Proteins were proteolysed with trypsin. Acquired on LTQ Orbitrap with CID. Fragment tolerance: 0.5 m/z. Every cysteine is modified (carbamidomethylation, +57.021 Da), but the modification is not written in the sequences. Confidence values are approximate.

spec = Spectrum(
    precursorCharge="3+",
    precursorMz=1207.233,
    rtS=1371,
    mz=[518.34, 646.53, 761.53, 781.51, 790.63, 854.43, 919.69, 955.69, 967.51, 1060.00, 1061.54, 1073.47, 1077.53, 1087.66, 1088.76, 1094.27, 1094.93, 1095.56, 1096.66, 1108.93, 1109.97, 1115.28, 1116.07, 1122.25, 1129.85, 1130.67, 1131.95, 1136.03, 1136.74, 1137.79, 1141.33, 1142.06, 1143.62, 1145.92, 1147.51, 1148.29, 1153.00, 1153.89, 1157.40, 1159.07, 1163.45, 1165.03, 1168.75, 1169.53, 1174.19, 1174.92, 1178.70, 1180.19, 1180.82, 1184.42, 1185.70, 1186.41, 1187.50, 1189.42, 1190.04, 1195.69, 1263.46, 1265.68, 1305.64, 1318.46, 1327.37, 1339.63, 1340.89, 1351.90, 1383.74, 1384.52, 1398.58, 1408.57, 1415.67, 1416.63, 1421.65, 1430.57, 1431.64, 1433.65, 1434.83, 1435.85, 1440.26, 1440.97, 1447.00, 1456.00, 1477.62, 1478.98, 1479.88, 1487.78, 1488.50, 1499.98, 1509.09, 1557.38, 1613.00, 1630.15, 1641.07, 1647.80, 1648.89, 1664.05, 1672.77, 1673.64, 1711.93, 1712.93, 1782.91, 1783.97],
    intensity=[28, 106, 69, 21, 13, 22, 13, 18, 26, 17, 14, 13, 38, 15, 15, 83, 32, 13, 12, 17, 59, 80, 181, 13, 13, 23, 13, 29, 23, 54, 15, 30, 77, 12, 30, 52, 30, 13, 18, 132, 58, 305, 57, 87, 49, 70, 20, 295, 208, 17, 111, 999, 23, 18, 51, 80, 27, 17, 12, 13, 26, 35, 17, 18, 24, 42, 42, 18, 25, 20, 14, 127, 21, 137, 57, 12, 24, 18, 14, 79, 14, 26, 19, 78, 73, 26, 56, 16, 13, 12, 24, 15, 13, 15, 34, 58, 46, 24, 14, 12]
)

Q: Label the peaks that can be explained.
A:
- 1433.65: y13
- 1430.57: b25 2+
- 646.53: y5
- 1094.27: b18 2+
- 1487.78: b26 2+
- 761.53: y6
- 1434.83: y13 iso1
- 1509.09: y26 2+
- 1711.93: b14
- 1339.63: b11
- 967.51: b8
- 1327.37: y23 2+
- 1415.67: y13-H2O
- 1712.93: b14 iso1
- 1383.74: y24 2+
- 1440.26: y25 2+
- 854.43: b7
- 781.51: y14 2+
- 1416.63: y13-H2O iso1

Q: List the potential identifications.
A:
1) DVM[Oxidation]QNHLLQMLCLVAM[Oxidation]EKPASTNSDDVRDEK - very strong, 98%